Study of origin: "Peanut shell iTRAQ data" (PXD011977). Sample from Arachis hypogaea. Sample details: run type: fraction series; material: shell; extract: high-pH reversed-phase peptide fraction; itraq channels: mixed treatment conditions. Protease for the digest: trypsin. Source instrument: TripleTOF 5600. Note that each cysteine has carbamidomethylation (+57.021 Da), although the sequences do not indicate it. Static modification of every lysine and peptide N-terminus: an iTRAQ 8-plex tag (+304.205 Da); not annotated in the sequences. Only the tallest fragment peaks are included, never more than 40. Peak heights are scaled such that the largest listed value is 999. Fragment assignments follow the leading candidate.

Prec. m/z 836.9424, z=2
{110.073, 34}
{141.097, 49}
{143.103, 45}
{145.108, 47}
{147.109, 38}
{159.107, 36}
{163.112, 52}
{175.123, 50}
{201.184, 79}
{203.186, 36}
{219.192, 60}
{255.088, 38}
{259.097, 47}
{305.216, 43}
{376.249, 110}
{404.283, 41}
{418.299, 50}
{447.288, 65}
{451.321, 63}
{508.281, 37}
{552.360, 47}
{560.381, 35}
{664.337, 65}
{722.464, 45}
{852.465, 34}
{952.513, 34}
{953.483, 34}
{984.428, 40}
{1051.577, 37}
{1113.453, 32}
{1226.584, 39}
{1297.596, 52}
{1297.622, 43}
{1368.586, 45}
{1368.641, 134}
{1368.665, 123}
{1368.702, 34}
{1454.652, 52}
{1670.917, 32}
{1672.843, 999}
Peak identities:
508.28 y4
984.43 y8
1226.58 y10
1297.60 y11
376.25 b1
447.29 b2
560.38 b3
1672.84 precursor
Possible sequences: {"AAIESEMEVFSR": 0.90}
Molecular formula: C65[13C]7H117N18[15N]O24S
Calculated monoisotopic mass: 1671.8445 Da
Precursor error: +15.4 ppm
Neutral mass: 1671.870 Da
Residues whose order the peaks leave open: S5-E8, V9-R12